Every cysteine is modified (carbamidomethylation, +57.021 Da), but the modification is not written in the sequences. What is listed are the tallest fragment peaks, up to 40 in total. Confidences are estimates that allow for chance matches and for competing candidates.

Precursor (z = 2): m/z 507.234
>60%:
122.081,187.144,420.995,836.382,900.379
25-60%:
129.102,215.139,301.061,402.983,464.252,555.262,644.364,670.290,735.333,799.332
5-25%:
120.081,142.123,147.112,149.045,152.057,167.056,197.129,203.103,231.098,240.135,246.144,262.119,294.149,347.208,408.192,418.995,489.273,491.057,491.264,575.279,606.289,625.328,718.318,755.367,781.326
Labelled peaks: 120.081 -> imm. F, 129.102 -> y1-H2O, 147.112 -> y1, 187.144 -> a2, 197.129 -> b2-H2O, 215.139 -> b2, 294.149 -> y2, 408.192 -> y3, 491.264 -> y4-CH4SO, 555.262 -> y4, 606.289 -> y5-CH4SO, 670.290 -> y5, 735.333 -> y6-CH4SO, 781.326 -> y6-H2O, 799.332 -> y6, 836.382 -> y7-CH4SO, 900.379 -> y7
ID: ITEDFNM(ox)K - 99%
PTMs: oxidation on M7 | Molecular formula: C43H68N10O16S | Monoisotopic mass: 1012.4535 Da | Matched intensity: 52% | Cleavages seen: 7 of 7 | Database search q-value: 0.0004 | Taxon: Arabidopsis thaliana | Order not shown by the fragments: none

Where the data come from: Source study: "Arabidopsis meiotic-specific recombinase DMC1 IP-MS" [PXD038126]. The origin of the sample is Arabidopsis thaliana. Sample conditions: treatment: anti-FLAG immunoprecipitation. The proteins were cleaved with trypsin. Mass spectrometer Orbitrap Fusion Lumos, fragmentation HCD.